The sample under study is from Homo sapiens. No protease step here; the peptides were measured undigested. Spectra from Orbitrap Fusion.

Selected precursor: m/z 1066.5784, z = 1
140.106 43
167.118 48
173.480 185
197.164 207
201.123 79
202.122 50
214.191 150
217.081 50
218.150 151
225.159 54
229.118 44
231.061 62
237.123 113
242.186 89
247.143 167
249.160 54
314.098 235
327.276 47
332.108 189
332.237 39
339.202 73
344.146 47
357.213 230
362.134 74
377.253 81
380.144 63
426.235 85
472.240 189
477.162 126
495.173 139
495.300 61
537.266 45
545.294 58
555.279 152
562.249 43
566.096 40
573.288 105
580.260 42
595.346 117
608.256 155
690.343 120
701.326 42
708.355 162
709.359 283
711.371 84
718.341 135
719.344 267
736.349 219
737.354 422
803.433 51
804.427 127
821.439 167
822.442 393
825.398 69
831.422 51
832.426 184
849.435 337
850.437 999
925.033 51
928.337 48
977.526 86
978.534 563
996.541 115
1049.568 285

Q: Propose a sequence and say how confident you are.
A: KLDDTYIKA
Assignment confidence: near certain

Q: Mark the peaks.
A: {"849.44": "b_7", "314.10": "DDT-H2O internal", "357.21": "b_3", "736.35": "b_6", "472.24": "b_4", "332.11": "DDT internal", "821.44": "a_7", "708.36": "a_6", "555.28": "b_5-H2O", "218.15": "y_2", "214.19": "a_2", "495.17": "DDTY internal", "718.34": "b_6-H2O", "595.35": "y_5", "573.29": "b_5", "242.19": "b_2", "977.53": "b_8", "362.13": "DTY-H2O internal", "825.40": "y_7", "380.14": "DTY internal", "545.29": "a_5", "831.42": "b_7-H2O", "344.15": "LDD internal"}

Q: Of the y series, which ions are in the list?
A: y2, y5 and y7.

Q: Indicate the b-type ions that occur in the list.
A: b2, b3, b4, b5, b6, b7 and b8.

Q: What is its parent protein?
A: DnaJ homolog subfamily C member 7 (DNAJC7, Q99615), residues 322 to 330.